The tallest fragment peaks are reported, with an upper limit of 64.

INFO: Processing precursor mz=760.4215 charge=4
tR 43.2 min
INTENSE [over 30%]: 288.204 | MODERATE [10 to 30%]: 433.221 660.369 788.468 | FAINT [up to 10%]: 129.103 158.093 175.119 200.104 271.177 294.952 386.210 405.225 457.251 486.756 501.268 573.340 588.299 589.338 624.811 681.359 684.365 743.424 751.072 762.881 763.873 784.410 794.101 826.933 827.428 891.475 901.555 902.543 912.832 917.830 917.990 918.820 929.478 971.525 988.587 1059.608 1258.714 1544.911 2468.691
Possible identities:
  RFEPGTQRFELYKKAQASLKSGLDLR (confidence 0.99)
Formula: C136H220N40O39 | Monoisotopic mass: 3037.6461 Da | Explained intensity: 79% | Bond coverage: 15 of 25 | Measured neutral mass: 3037.657 Da | Order not shown by the fragments: R1-E3, P4-R8, F9-E10, A15-Q16, G22-D24
Ions assigned: 158.093 y1-NH3, 175.119 y1, 200.104 internal AQ, 271.177 y2-NH3, 288.204 y2, 386.210 y3-NH3, 405.225 a3, 433.221 b3, 486.756 b8++, 573.340 y5, 624.811 b10++, 660.369 y6, 681.359 b11++, 684.365 b17+++, 751.072 b19+++, 762.881 b12++, 788.468 y7, 826.933 b13++, 901.555 y8, 917.830 b24+++, 917.990 b15-NH3++, 988.587 y9, 1059.608 y10, 1258.714 y12

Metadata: Sample from Homo sapiens. The protease here was trypsin. Spectra were acquired by HCD fragmentation.